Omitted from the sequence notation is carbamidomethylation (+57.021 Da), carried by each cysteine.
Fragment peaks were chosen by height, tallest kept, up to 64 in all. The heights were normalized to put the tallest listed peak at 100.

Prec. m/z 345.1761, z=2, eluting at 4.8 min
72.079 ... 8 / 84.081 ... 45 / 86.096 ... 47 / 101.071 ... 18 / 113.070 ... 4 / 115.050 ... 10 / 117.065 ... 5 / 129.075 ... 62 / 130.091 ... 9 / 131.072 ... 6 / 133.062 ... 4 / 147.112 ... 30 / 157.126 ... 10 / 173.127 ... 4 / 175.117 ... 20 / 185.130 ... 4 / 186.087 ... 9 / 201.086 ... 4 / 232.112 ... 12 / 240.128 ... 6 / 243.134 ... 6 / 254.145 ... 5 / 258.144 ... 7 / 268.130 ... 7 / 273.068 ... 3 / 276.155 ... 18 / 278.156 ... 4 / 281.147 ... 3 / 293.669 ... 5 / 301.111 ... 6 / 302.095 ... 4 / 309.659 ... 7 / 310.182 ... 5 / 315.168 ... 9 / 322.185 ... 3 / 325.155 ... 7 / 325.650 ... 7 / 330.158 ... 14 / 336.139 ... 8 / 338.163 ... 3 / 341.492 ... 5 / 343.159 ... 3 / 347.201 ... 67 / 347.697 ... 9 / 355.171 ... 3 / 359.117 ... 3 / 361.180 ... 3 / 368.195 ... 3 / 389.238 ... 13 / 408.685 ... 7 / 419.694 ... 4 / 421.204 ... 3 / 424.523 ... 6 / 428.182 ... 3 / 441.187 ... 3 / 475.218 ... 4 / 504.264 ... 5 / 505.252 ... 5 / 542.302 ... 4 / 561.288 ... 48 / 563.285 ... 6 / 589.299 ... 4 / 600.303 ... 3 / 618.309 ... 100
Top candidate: AGGDIEK, very high, 99%
Modified residues: none; Precursor mass error: -2.2 ppm; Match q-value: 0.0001; Source protein: Elongation factor Ts (tsf, A0A7L9GME6); Residues: 30-36; Protein's organism: Pseudomonas taiwanensis; Precursor neutral mass: 688.338 Da
Fragment assignments: 618.309 is y6, 561.288 is y5, 86.096 is imm(L/I), 84.081 is imm(K-NH3), 147.112 is y1, 101.071 is a2, 276.155 is y2, 389.238 is y3, 115.050 is GG internal, 186.087 is b3, 309.659 is y6^2, 258.144 is y2-H2O, 243.134 is IE internal, 301.111 is b4, 504.264 is y4, 600.303 is y6-H2O, 343.159 is GGDI internal, 281.147 is y5^2

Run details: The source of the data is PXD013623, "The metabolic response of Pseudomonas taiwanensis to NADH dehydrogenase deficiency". The biological material was derived from Pseudomonas taiwanensis. Sample conditions: strain: VLB120; material: cells. Protein cleavage by trypsin. Recorded on 6550 iFunnel Q-TOF LC/MS.